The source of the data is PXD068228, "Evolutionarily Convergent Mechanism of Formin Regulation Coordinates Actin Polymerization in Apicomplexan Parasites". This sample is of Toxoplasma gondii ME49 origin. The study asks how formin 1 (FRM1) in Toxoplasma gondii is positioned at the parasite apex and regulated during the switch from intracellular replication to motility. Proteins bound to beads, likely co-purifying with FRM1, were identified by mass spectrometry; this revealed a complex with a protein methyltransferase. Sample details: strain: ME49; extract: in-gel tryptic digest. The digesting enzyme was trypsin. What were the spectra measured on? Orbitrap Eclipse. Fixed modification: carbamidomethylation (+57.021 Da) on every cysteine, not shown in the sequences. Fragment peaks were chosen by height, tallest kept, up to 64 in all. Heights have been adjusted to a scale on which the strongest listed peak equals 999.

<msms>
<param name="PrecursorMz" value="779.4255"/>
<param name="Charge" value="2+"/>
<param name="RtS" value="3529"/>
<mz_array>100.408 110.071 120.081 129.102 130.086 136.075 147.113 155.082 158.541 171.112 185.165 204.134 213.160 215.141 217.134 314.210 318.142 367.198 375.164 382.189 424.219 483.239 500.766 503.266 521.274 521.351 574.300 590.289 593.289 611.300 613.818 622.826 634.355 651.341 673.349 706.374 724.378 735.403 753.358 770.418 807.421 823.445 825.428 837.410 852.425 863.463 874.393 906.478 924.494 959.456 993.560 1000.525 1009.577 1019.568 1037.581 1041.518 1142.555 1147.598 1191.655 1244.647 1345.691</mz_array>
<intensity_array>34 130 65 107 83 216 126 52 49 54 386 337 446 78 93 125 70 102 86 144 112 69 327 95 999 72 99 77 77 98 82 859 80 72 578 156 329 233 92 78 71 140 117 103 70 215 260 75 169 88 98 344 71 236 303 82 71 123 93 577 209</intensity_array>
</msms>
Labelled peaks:
- 147.113: y1+ +K
- 204.134: y2+ +G
- 367.198: y3+ +Y
- 424.219: y4+ +G
- 521.274: y5+ +P
- 634.355: y6+ +L
- 735.403: y7+ +T
- 863.463: y8+ +Q
- 1000.525: y9+ +H
- 500.766: y9++
- 1147.598: y10+ +F
- 574.300: y10++
- 1244.647: y11+ +P
- 622.826: y11++
- 1345.691: y12+ +T
- 673.349: y12++
- 213.160: b2+ +VI
- 314.210: b3+ +T
- 823.445: b7+
- 924.494: b8+ +T
- 1037.581: b9+ +L
- 1191.655: b11+ +PG
- 706.374: b13++ +YG
- 129.102: y1-H2O+
- 130.086: y1-NH3+
- 613.818: y11-H2O++
- 906.478: b8-H2O+
- 1019.568: b9-H2O+
- 185.165: a2+
- 770.418: parent-H2O++
- 155.082: internal PG
- 215.141: internal IT
- 375.164: internal PGYG
- 382.189: internal PFH
- 483.239: internal TPFH
- 724.378: internal PFHQTL
- 110.071: imm H
- 120.081: imm F
- 136.075: imm Y
Possible sequences: {"VITPFHQTLPGYGK": "99%"}
Monoisotopic mass: 1556.8351 Da
Precursor mass error: +0.9 ppm
Matched intensity: 82%
Cleavages seen: 12 of 13
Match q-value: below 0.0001
Protein: Inner membrane complex protein 24 (TGME49_258470, A0A125YLP9)
Organism: Toxoplasma gondii
Order taken from the database: V1-I2